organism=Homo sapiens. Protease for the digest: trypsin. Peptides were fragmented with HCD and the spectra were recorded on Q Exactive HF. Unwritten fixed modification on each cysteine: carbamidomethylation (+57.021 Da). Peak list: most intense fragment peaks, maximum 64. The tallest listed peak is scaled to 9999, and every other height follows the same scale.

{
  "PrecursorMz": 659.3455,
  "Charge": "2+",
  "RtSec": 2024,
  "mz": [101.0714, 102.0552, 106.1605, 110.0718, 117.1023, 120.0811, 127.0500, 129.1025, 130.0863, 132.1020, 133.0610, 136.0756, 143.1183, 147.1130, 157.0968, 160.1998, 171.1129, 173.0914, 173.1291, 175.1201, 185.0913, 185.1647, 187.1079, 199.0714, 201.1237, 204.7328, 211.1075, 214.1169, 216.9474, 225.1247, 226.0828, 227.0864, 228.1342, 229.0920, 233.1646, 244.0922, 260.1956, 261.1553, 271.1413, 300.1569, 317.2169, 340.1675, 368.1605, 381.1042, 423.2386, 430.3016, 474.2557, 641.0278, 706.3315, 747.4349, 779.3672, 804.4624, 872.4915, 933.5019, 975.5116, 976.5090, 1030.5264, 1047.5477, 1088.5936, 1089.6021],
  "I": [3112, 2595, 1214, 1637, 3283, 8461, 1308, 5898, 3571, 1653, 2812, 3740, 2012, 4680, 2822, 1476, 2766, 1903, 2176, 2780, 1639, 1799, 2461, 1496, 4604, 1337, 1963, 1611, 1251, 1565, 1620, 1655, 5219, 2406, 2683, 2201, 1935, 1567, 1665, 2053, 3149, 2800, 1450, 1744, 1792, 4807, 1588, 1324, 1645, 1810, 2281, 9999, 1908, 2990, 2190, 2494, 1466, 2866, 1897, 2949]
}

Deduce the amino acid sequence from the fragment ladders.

The neutral mass calculated from the precursor m/z 659.3455 and charge 2+ is 1316.676 Da.

Reading from the C-terminal end, the y series starts at water plus a proton (19.018):
y1 147.1130: +128.0952 = K
y2 260.1956: +113.0826 = L/I
y3 317.2169: +57.0213 = G
y4 430.3016: +113.0847 = L/I
y? 747.4349: +317.1333 = maybe M + W; order not shown
y? 804.4624: +57.0275 = G
y? 933.5019: +129.0395 = E
y? 1047.5477: +114.0458 = N
End of the y ladder to MH+: 270.14 = maybe N + R; order not shown

Starting from a proton (1.007), the b series reads from the N-terminus:
b? 157.0968: +156.0895 = maybe R, or G + V; order not shown
b? 271.1413: +114.0445 = N

Partial sequence: [gap 156.0895]NNEG[gap 317.1333]LGLK. Leu and Ile weigh the same, so both are written L.

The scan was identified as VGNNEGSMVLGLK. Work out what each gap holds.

VG weighs 156.090, for the gap of 156.0895.
SMV weighs 317.141, for the gap of 317.1333.
Peptide mass: 1316.676 Da (calculated).

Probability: 0.99
Assigned peaks:
imm(E) 102.0552
a2 129.1025
y1-NH3 130.0863
y1 147.1130
b2 157.0968
y2 260.1956
b3 271.1413
y3 317.2169
b4-NH3 368.1605
y4 430.3016
y7 747.4349
y8 804.4624
y9 933.5019
y10-NH3 1030.5264
y10 1047.5477